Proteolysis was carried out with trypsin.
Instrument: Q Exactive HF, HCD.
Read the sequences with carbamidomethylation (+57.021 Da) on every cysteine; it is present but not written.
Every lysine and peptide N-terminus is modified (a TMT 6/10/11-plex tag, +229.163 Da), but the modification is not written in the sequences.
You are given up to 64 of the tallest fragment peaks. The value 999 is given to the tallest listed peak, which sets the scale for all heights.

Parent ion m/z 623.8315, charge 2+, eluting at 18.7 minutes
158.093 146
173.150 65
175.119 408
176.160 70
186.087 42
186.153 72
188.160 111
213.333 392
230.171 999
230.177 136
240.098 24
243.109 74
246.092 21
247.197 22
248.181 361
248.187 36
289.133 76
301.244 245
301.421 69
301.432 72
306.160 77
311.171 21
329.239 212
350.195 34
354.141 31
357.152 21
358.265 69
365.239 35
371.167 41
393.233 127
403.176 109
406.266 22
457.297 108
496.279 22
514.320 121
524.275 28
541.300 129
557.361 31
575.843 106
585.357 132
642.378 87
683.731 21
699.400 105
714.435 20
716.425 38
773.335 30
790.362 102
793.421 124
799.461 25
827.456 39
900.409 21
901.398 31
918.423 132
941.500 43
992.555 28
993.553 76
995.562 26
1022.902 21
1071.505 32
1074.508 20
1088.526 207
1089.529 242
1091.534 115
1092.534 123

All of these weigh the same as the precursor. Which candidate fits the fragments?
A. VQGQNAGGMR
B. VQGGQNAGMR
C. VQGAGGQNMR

Option C, VQGAGGQNMR. The counts of b and y ions that match are 10 for A, 9 for B and 12 for C.

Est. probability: 0.99
Annotated peaks: tag ion (230.17), y1 (175.12), a1 (301.24), b1 (329.24), y1-NH3 (158.09), y9 (918.42), b4 (585.36), b3 (514.32), y3-NH3 (403.18), b2 (457.30), b6 (699.40), y8 (790.36), b5 (642.38), y2 (306.16), y2-NH3 (289.13), internal-GGQ (243.11), b8 (941.50), internal-GAG (186.09), b7 (827.46), y9-NH3 (901.40), a4 (557.36), y8-NH3 (773.34), a7 (799.46), internal-GGQN (357.15)